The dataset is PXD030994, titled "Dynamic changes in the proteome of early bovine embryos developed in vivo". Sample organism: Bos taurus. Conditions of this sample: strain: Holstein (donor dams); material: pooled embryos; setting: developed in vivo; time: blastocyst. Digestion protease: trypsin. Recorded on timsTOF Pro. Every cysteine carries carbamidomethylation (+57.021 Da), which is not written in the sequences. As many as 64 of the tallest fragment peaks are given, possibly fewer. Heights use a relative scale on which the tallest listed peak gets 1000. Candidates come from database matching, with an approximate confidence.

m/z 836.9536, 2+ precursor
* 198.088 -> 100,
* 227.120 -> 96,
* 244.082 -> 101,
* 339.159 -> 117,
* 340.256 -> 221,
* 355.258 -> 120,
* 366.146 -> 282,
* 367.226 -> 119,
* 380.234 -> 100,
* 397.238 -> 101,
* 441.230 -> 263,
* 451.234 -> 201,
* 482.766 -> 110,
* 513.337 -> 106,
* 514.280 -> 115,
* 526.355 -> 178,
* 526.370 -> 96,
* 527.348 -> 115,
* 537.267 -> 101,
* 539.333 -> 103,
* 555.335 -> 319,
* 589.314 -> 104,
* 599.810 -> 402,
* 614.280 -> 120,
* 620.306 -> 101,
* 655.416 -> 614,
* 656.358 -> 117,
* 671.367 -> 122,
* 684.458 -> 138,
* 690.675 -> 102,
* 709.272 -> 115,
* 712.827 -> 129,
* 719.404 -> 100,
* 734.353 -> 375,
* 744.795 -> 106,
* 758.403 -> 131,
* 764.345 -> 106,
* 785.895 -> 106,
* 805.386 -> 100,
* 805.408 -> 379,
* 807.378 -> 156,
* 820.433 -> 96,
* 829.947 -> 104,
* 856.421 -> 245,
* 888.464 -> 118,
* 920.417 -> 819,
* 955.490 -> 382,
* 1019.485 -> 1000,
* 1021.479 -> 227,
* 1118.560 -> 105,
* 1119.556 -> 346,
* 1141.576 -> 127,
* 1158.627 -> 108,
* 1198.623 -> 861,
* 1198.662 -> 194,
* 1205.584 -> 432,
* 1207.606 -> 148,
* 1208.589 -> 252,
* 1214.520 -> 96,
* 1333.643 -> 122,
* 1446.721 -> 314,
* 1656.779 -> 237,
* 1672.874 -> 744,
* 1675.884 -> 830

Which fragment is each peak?
1019.49 y9 | 920.42 y8 | 1205.58 y11 | 955.49 y9-64 | 734.35 y6 | 1446.72 y13 | 856.42 y8-64 | 340.26 b3 | 1333.64 y12 | 1118.56 y10 | 805.39 y7

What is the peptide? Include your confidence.
LLLQSVVDANM[Oxidation]NALR
Chance of being right: 99%

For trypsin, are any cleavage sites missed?
No missed sites.